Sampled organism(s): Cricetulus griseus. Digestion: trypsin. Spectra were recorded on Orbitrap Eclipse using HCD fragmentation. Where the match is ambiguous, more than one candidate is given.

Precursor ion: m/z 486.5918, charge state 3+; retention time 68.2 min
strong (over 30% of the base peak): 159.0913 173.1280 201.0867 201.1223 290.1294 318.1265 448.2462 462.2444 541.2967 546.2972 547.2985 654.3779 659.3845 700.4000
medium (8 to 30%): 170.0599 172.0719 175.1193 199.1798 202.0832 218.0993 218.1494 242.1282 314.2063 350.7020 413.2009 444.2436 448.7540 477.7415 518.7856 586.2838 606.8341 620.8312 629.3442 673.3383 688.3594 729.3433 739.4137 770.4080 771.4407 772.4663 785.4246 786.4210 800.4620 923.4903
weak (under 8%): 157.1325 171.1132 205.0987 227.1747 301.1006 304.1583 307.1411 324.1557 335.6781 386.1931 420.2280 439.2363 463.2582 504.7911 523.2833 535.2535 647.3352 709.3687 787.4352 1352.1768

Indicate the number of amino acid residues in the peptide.
Residues: 13.

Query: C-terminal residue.
A, alanine.

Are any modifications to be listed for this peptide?
No, there is none to report.

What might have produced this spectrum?
FSRPGQLHIGFQA (confidence 99%)

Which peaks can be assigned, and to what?
201.09: y2-17
439.24: internal-RPGQ
462.24: b8^2
518.79: b9^2
547.30: b10^2
620.83: b11^2
647.34: y12-17^2
673.34: b6
785.42: y7
786.42: b7
923.49: b8